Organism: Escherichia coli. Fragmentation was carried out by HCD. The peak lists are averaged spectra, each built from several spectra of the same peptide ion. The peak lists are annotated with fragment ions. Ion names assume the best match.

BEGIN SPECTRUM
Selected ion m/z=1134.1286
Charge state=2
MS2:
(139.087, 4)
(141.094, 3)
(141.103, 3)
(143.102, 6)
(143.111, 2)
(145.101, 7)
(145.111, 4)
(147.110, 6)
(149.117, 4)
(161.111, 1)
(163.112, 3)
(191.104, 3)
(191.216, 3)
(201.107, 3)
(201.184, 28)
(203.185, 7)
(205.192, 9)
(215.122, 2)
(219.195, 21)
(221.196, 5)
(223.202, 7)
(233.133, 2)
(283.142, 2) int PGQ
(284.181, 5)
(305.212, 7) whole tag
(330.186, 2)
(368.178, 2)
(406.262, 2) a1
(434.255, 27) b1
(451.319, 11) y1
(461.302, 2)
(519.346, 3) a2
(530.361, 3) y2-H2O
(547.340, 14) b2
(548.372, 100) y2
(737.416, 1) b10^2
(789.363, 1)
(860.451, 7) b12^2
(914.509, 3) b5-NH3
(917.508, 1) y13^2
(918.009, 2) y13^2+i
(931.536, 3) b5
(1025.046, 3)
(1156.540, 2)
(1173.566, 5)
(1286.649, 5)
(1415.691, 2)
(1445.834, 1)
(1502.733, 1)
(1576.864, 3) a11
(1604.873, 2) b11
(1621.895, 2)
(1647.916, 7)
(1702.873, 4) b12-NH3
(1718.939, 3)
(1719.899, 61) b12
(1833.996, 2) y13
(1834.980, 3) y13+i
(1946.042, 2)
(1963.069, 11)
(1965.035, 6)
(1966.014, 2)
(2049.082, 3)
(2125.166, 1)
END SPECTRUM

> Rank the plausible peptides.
{"(itraq8)-EIPMRPGQLFMDPK(itraq8)": "near certain"}

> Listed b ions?
b1, b2, b5, b10, b11 and b12.